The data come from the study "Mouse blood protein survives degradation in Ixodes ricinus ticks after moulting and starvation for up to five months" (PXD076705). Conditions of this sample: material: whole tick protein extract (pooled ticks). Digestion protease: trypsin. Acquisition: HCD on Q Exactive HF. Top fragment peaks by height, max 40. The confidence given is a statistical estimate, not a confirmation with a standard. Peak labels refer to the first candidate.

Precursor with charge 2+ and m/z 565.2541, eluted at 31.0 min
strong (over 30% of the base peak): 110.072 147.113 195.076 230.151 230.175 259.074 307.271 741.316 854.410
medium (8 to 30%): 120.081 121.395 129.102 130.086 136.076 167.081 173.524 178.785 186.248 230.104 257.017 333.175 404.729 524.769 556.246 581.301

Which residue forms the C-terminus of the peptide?
K, that is, lysine.

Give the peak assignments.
{"y1 +K": 147.11, "y3 +GE": 333.18, "y5 +TF": 581.30, "y6 +C(+57.02)": 741.32, "y7 +L": 854.41, "y1-H2O": 129.10, "y1-NH3": 130.09, "b2-NH3": 259.07, "prec-H2O 2+": 556.25, "immonium F": 120.08}

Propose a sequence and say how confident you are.
QM(+15.99)LC(+57.02)TFGEK (99%)

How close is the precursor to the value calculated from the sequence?
Error in ppm: -0.6 (calculated m/z 565.2545).